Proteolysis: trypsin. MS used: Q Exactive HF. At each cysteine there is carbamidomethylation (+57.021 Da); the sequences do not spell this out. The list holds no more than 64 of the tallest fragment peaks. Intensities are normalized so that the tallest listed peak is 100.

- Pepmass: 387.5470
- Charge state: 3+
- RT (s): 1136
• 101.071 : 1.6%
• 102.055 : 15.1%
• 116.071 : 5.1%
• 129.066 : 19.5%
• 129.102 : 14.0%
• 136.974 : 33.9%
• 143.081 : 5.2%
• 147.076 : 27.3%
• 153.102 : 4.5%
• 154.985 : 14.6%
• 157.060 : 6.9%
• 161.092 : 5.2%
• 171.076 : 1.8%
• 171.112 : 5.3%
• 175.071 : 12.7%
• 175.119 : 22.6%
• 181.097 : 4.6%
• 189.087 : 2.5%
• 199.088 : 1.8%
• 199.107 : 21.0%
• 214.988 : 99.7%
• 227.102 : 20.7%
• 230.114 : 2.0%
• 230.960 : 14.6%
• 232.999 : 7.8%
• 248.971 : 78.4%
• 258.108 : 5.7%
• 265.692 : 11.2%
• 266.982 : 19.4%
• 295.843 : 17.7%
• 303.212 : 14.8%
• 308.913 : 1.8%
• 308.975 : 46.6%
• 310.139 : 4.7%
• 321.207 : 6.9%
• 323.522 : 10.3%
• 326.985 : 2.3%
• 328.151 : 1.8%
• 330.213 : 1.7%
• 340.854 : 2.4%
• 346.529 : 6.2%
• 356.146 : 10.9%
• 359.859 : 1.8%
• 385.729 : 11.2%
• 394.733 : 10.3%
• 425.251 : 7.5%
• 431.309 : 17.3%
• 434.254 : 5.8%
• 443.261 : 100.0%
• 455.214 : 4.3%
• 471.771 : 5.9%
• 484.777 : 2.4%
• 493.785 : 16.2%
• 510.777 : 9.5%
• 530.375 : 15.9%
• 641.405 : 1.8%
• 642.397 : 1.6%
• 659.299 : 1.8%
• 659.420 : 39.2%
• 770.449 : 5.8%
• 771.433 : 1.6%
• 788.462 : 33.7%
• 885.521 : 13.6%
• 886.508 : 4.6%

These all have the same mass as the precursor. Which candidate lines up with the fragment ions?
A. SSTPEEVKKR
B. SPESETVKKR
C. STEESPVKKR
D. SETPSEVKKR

Choose A, SSTPEEVKKR. b and y ions with a match: 13 for A, 5 for B, 6 for C and 7 for D.

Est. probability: 99%
Peak labels:
ion	m/z
imm. E	102.055
a2	147.076
b2-18	157.060
internal ST-28	161.092
internal ST-18	171.076
internal TP-28	171.112
b2	175.071
y1	175.119
internal TP-18	181.097
internal ST	189.087
internal TP	199.107
internal PE	227.102
b3-18	258.108
y4^2+	265.692
y7^3+	295.843
y2	303.212
internal TPE-18	310.139
y5-18^2+	321.207
internal TPE	328.151
y5^2+	330.213
internal PEE	356.146
y6-18^2+	385.729
y6^2+	394.733
y3	431.309
y7-18^2+	434.254
y7^2+	443.261
internal PEEV	455.214
y8-18^2+	484.777
y8^2+	493.785
y4	530.375
y5-18	641.405
y5-17	642.397
y5	659.420
y6-18	770.449
y6-17	771.433
y6	788.462
y7	885.521